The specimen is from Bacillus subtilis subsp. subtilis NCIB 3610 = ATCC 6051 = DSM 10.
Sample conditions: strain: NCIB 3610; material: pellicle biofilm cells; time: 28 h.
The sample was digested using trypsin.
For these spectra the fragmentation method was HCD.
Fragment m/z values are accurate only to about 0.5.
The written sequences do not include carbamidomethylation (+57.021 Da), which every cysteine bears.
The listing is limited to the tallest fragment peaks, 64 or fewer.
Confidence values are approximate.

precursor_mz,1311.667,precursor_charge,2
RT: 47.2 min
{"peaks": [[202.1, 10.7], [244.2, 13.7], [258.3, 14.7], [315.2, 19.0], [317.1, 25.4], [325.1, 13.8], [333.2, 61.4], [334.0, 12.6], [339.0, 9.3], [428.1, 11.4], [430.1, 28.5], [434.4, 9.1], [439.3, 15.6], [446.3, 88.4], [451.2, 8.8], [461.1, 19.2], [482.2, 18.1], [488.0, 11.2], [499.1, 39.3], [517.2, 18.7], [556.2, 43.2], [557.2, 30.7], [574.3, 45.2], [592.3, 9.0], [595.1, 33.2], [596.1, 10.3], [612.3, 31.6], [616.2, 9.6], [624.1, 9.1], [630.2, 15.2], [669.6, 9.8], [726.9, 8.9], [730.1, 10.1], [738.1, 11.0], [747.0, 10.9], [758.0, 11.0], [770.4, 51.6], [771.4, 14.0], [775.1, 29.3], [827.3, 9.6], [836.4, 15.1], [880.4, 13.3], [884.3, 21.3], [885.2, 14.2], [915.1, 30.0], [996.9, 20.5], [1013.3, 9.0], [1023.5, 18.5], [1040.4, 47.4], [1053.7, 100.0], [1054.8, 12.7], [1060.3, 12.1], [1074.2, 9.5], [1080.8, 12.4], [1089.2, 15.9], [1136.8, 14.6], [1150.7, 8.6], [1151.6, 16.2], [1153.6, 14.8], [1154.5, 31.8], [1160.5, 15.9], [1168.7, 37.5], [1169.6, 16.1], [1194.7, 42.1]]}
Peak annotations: 333.2 [y3] | 446.3 [y4] | 574.3 [y5] | 770.4 [y7] | 884.3 [y8] | 1040.4 [y9] | 1168.7 [y10] | 836.4 [y14^2+] | 1053.7 [y18^2+] | 1154.5 [y20^2+] | 315.2 [b3] | 517.2 [b5] | 630.2 [b6] | 880.4 [b8] | 1151.6 [y10-NH3] | 499.1 [b5-H2O] | 612.3 [b6-H2O] | 771.4 [y7 iso1] | 885.2 [y8 iso1] | 1169.6 [y10 iso1]
Top hit: SINSDLYSANEFIQRNPVQLGEK, probability 0.99
Formula: C114H180N32O39; Calculated monoisotopic mass: 2621.3085 Da; Share of listed intensity explained: 50%; From protein: Fructosamine deglycase FrlB (frlB, O32157); Precursor neutral mass: 2621.319 Da